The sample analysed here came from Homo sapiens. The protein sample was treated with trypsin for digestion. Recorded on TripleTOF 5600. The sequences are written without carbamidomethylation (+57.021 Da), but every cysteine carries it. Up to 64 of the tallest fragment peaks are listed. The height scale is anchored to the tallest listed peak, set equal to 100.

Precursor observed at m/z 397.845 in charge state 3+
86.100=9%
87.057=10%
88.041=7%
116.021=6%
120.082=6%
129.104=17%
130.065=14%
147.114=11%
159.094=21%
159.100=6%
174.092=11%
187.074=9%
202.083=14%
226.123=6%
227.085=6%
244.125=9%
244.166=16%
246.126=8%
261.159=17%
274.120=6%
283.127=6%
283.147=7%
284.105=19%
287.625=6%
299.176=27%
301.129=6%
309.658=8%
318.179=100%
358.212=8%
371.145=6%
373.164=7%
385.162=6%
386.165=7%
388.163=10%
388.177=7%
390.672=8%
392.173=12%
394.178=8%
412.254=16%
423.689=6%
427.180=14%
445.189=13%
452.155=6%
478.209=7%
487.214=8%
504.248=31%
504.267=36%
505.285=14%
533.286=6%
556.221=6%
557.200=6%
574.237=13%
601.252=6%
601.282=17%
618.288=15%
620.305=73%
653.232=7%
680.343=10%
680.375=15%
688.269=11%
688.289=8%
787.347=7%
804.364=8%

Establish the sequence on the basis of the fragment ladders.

The precursor m/z of 397.845 at charge 3+ translates to a neutral mass of 1190.513 Da.

The y ions, taken from the C-terminus, build up from water plus a proton (19.018):
y1 147.114: +128.096 = K
y2 261.159: +114.045 = N
y3 318.179: +57.020 = G
y4 504.248: +186.069 = W
y5 618.288: +114.040 = N
y(n) 804.364: +186.076 = a gap, perhaps W, or A + D, or E + G
Between the last y ion and the whole peptide (MH+): 387.16 = a stretch of undetermined residues

b ions in order from the N-terminus, measured from a proton (1.007):
b2 202.083: +201.076 = a gap, perhaps N + S
b3 388.163: +186.080 = W
b4 445.189: +57.026 = G
b5 574.237: +129.048 = E
b6 688.269: +114.032 = N

Putting the steps together: <201.076>WGENWGNK. This is not a full sequence.

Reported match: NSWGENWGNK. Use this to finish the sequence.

NS accounts for the 201.076 gap (calc. 201.075).
The peptide's calculated mass is 1190.510 Da.

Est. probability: 99%
Fragment annotation: y1 147.114 | y2 261.159 | y3 318.179 | y4 504.248 | y5 618.288 | y5(2+) 309.658 | y7 804.364 | b2 202.083 | b3 388.163 | b4 445.189 | b5 574.237 | b6 688.269 | y1-H2O 129.104 | y2-NH3 244.125 | y5-NH3 601.282 | y7-NH3 787.347 | y7-NH3(2+) 394.178 | y8-NH3(2+) 487.214 | b4-H2O 427.180 | b5-H2O 556.221 | b5-NH3 557.200 | a1 87.057 | precursor-NH3(3+) 392.173 | int GE 187.074 | int SW-CO 246.126 | int SW 274.120 | int NW 301.129 | W immonium 159.094